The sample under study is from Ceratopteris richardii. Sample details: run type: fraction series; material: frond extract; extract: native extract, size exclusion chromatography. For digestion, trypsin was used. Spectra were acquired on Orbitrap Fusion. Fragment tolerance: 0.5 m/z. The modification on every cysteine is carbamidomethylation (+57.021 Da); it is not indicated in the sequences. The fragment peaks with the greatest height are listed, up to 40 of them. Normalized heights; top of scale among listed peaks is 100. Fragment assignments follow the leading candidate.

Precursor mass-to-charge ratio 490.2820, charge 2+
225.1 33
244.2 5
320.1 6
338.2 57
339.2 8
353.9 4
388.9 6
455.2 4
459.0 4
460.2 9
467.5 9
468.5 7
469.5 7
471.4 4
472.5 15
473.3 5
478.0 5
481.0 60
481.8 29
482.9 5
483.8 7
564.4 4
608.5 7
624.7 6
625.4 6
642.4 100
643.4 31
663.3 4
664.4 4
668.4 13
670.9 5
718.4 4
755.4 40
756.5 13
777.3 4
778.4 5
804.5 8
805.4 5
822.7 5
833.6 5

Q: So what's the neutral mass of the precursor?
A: Mass (neutral) 978.549 Da, computed as (m/z − 1.00728) × 2.

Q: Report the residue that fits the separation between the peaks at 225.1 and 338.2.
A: The spacing of 113.1 matches leucine or isoleucine (L/I), whose residue mass is 113.1.

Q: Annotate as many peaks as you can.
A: 225.1 b2 | 244.2 y2-18 | 320.1 b3-18 | 338.2 b3 | 481.0 p-18^2 | 625.4 y6-17 | 642.4 y6 | 643.4 y6 isotope | 718.4 b7 | 755.4 y7 | 756.5 y7 isotope | 833.6 b8

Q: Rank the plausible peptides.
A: SHIPGLIDK, confident